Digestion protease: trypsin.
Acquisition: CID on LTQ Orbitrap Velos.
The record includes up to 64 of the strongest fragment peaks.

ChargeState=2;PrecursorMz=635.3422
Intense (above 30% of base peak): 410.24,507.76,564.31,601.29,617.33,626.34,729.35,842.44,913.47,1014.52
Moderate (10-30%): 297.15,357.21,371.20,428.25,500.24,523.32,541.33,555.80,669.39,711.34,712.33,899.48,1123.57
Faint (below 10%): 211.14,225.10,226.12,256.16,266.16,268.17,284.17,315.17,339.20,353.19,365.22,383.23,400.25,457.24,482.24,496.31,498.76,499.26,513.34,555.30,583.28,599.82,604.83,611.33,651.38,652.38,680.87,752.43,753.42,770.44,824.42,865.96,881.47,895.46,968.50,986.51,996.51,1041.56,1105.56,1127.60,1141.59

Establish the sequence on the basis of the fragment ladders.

The precursor's neutral mass is 1268.670 Da, given m/z 635.3422 and charge 2+.

Here is the y series, read from the C-terminus and starting from water plus a proton (19.018):
y2 284.17: +265.15 = maybe H + K; order not shown
y3 371.20: +87.03 = S
y4 500.24: +129.04 = E
y5 601.29: +101.05 = T
y6 729.35: +128.06 = Q
y7 842.44: +113.09 = L/I
y8 913.47: +71.03 = A
y9 1014.52: +101.05 = T
y10 1127.60: +113.08 = L/I
Final y -> MH+: 142.08 = tentatively A + A

The b series goes from the N-terminus, and its starting value is a proton (1.007):
b 256.16: +255.15 = maybe R + V; order not shown
b 357.21: +101.05 = T
b 428.25: +71.04 = A
b 541.33: +113.08 = L/I
b 669.39: +128.06 = Q
b 770.44: +101.05 = T
b 899.48: +129.04 = E
b 986.51: +87.03 = S
b 1123.57: +137.06 = H
From the last b ion to the whole peptide (MH+, less water): 128.10 = K

So far the sequence reads [142.08 Da]LTALQTESHK, with masses in place of the unread parts. Read L as L or I.

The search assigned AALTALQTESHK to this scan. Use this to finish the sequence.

The gap of 142.08 is AA, calculated 142.074.
Its calculated mass is 1268.672 Da, and the precursor gives 1268.670.

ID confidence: firm, 99%
Explained peaks:
ion	m/z
int. SH	225.10
b3	256.16
y2-H2O	266.16
y2	284.17
b4-H2O	339.20
y3-H2O	353.19
b4	357.21
y3	371.20
a5	400.25
b5-H2O	410.24
b5	428.25
y8²⁺	457.24
y4-H2O	482.24
y9-H2O²⁺	498.76
y9-H2O²⁺ 13C	499.26
y4	500.24
y9²⁺	507.76
a6	513.34
b6-H2O	523.32
b6	541.33
y10-H2O²⁺	555.30
y10-H2O²⁺ 13C	555.80
y10²⁺	564.31
y5-H2O	583.28
y11²⁺	599.82
y5	601.29
p-H2O²⁺	626.34
b7-H2O	651.38
b7	669.39
y6-H2O	711.34
y6-NH3	712.33
y6	729.35
b8-H2O	752.43
b8	770.44
y7-H2O	824.42
y7	842.44
b9-H2O	881.47
y8-H2O	895.46
b9	899.48
y8	913.47
b10-H2O	968.50
b10	986.51
y9-H2O	996.51
y9	1014.52
b11-H2O	1105.56
b11	1123.57
y10	1127.60